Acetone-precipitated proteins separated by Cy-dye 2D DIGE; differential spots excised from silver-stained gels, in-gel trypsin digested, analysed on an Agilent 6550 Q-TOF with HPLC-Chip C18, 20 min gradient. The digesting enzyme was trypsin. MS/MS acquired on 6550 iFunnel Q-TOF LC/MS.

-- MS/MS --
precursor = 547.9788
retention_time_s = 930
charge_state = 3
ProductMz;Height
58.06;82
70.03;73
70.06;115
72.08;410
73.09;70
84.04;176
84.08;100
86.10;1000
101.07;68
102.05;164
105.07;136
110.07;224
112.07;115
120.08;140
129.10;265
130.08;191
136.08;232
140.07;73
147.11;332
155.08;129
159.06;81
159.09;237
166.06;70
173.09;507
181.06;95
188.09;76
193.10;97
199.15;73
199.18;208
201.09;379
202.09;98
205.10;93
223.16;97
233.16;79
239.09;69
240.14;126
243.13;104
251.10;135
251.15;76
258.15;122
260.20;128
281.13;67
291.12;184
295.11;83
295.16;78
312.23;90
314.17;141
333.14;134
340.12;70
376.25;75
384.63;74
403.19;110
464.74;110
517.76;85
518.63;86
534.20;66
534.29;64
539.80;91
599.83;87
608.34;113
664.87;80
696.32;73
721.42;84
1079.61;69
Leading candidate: AELIHSDKDLFILK (strong)
Elemental formula: C76H124N18O22
Theoretical neutral mass: 1640.9138 Da
Matched intensity: 46%
Bond coverage: 6 of 13
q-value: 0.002
Matched peaks: 147.11 [y1], 260.20 [y2], 539.80 [y9²⁺], 608.34 [y10²⁺], 664.87 [y11²⁺], 721.42 [y12²⁺], 201.09 [b2], 314.17 [b3], 129.10 [y1-H2O], 130.08 [y1-NH3], 599.83 [y10-NH3²⁺], 173.09 [a2], 84.04 [imm(E-H2O)], 84.08 [imm(K-NH3)], 86.10 [imm(L/I)], 102.05 [imm(E)], 110.07 [imm(H)], 120.08 [imm(F)]